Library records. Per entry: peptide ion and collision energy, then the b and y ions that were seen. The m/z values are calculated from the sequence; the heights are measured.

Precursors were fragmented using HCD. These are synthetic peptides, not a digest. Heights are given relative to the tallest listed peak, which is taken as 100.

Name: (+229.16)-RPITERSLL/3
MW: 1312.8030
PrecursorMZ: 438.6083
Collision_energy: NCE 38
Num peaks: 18
132.102 59 y1
193.639 51 b1^2
242.166 5 b2^2
245.186 7 y2
298.708 5 b3^2
349.232 10 b4^2
386.271 8 b1
413.753 42 b5^2
464.777 7 y8^2
488.319 20 y4
491.803 7 b6^2
535.319 3 b7^2
617.362 29 y5
697.456 3 b4
718.409 100 y6
826.498 7 b5
831.493 10 y7
928.546 37 y8

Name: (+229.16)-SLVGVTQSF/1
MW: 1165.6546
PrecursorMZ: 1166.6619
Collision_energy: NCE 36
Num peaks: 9
166.086 1 y1
317.202 48 b1
430.286 79 b2
529.355 51 b3
586.376 100 b4
685.445 32 b5
786.492 12 b6
914.551 6 b7
1001.583 2 b8

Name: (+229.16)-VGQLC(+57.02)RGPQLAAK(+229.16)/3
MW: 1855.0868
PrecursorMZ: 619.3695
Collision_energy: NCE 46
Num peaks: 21
329.239 36 b1
376.276 58 y1
386.260 27 b2
447.313 54 y2
472.271 7 b6^2
500.782 4 b7^2
514.319 100 b3
518.350 70 y3
613.337 18 b9^2
615.353 2 y9^2
627.403 43 b4
631.434 30 y4
669.879 12 b10^2
705.398 8 b11^2
764.435 9 y12^2
787.433 21 b5
856.545 15 y6
913.567 16 y7
1097.609 5 b8
1225.667 5 b9
1470.841 6 y11

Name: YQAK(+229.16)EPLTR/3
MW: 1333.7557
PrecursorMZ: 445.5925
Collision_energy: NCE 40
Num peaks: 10
175.119 87 y1
243.655 3 y4^2
276.167 17 y2
292.129 22 b2
389.251 10 y3
486.303 100 y4
486.806 14 y6^2
522.324 56 y7^2
586.353 10 y8^2
615.346 12 y5

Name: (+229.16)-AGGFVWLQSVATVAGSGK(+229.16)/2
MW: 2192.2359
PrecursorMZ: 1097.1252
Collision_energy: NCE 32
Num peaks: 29
301.207 20 b1
358.229 9 b2
376.276 18 y1
415.250 14 b3
433.297 26 y2
520.329 23 y3
562.319 68 b4
577.351 62 y4
648.388 85 y5
661.387 100 b5
747.456 31 y6
847.466 69 b6
848.504 56 y7
919.541 74 y8
947.025 3 y17^2
960.550 59 b7
1018.609 18 y9
1088.609 89 b8
1105.641 46 y10
1175.641 21 b9
1233.700 39 y11
1274.709 19 b10
1345.747 17 b11
1346.784 29 y12
1446.794 9 b12
1532.863 21 y13
1545.863 6 b13
1616.900 4 b14
1631.932 7 y14

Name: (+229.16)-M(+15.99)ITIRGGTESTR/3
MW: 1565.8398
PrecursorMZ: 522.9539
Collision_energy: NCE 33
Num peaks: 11
175.119 100 y1
363.199 71 y3
430.765 29 b5^2
488.762 71 y9^2
490.290 29 b2
591.337 29 b3
595.828 43 y11^2
602.831 57 b9^2
646.348 29 b10^2
696.871 29 b11^2
707.332 71 y7